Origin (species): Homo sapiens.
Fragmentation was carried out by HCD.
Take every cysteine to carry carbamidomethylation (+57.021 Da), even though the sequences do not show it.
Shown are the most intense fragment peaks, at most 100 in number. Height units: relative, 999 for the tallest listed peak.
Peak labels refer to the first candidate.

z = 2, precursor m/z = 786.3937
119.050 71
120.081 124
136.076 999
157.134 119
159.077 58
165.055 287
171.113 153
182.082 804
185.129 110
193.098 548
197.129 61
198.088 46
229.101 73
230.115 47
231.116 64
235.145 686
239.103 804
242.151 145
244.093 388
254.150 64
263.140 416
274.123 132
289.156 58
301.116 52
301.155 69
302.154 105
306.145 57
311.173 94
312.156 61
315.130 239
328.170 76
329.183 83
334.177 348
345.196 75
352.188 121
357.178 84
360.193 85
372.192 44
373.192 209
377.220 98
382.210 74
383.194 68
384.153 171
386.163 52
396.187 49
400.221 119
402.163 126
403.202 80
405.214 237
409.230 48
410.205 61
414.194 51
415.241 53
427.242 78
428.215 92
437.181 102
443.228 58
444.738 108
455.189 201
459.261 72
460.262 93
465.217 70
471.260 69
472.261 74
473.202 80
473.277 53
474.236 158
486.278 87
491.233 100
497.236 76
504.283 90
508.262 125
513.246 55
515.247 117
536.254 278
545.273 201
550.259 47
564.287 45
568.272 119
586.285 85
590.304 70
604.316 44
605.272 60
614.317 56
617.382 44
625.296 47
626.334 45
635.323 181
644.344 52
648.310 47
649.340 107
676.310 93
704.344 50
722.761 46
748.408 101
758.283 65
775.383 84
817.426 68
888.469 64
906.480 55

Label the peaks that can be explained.
182.082 -> y1 | 239.103 -> y2 | 352.188 -> y3 | 263.140 -> b2 | 334.177 -> b3 | 405.214 -> b4 | 536.254 -> b5 | 635.323 -> b6 | 748.408 -> b7 | 906.480 -> b9 | 817.426 -> b8-18 | 888.469 -> b9-18 | 235.145 -> a2 | 377.220 -> a4 | 508.262 -> a5 | 230.115 -> int SAA | 242.151 -> int VAA | 244.093 -> int AGD | 274.123 -> int AAM | 302.154 -> int AMV | 315.130 -> int AAGD | 357.178 -> int GDAL | 373.192 -> int VAAM | 415.241 -> int AMVL | 136.076 -> imm. Y

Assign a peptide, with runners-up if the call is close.
YVAAMVLSAAGDALGY
Assignment confidence: firm